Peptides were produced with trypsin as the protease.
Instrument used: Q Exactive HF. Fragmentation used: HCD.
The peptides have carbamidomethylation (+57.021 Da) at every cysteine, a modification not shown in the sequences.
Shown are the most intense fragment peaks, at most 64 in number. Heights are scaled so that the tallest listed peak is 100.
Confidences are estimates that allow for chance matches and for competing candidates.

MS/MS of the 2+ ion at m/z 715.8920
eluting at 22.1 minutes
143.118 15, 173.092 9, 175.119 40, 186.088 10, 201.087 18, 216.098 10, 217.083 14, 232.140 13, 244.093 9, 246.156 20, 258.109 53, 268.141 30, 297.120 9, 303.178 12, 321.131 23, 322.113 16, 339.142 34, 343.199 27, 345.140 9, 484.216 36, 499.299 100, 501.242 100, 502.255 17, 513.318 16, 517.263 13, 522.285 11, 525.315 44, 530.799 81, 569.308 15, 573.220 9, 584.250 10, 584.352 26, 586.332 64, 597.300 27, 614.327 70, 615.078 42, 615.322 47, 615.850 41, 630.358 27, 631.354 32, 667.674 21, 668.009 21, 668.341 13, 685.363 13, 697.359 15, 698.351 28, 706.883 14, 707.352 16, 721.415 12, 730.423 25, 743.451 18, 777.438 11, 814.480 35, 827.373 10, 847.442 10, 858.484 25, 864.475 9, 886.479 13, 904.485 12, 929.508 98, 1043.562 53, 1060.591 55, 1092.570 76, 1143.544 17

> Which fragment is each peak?
175.119 y1 +R
777.438 y6
864.475 y7 +S
1060.591 y9 +PV
530.799 y9²⁺
615.850 y11²⁺ +GI
201.087 b2 +AE
258.109 b3 +G
847.442 y7-NH3
1043.562 y9-NH3
522.285 y9-NH3²⁺
173.092 a2
706.883 parent-H2O²⁺

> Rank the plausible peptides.
* AEGIPVSPYSVRR | 99%
Likely co-fragmented peptide: SNHYDALLAAEAR [z=2] - y2 246.156, b3 339.142, y6 630.358, y8 814.480, y9 929.508, y10 1092.570